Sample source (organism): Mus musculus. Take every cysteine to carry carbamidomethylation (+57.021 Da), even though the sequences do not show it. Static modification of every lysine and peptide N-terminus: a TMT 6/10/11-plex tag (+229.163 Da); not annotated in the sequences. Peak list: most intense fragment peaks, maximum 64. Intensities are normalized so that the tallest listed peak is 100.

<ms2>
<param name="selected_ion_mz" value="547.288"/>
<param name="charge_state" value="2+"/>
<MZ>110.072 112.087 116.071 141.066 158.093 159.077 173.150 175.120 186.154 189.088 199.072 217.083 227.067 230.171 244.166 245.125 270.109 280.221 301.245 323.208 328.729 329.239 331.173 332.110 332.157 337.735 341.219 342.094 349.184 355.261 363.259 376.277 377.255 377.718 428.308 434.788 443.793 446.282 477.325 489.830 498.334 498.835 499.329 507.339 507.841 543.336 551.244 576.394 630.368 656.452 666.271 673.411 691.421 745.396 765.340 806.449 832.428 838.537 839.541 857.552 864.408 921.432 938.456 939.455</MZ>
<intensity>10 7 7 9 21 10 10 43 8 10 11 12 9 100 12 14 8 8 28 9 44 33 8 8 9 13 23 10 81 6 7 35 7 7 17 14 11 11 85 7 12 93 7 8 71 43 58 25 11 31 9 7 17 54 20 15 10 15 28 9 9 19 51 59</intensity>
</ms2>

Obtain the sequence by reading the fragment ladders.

A precursor at m/z 547.288 with charge 2+ means a neutral mass of 1092.561 Da.

Series: y; read from: C-terminus; start: water plus a proton (19.018):
y1 175.120: +156.102 = R
y3 349.184: +174.064 = perhaps S + S
y5 551.244: +202.060 = a gap, perhaps A + M, or D + S
y6 666.271: +115.027 = D
y7 765.340: +99.069 = V
Beyond the last y ion, up to the whole peptide (MH+): 328.23 = V with the terminal +229.16

b ladder as read from the N-terminus, with a proton (1.007) as the base:
b1 329.239: +328.232 = V with the terminal +229.16
b2 428.308: +99.069 = V
b3 543.336: +115.028 = D
b4 630.368: +87.032 = S
b5 745.396: +115.028 = perhaps D
b6 832.428: +87.032 = S
The last b ion falls 243.13 short of MH+ minus water, which corresponds to a gap, perhaps R + S

Joining the ladders at b 832.428 and y 175.120: 87.03 = S

Together the steps give VVDS[gap 115.028]SSR, with each open stretch written as its mass.

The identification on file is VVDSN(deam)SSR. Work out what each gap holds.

N(deam) accounts for the 115.028 gap (calc. 115.027).
The peptide's calculated mass is 1092.561 Da.

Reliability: confident
Peak labels: y1 = 175.12, y3 = 349.18, y5 = 551.24, y6 = 666.27, y7 = 765.34, b1 = 329.24, b2 = 428.31, b3 = 543.34, b4 = 630.37, b5 = 745.40, b6 = 832.43, y1-17 = 158.09, y2-17 = 245.13, y3-18 = 331.17, y3-17 = 332.16, a1 = 301.25, imm. R-17 = 112.09, tag ion = 230.17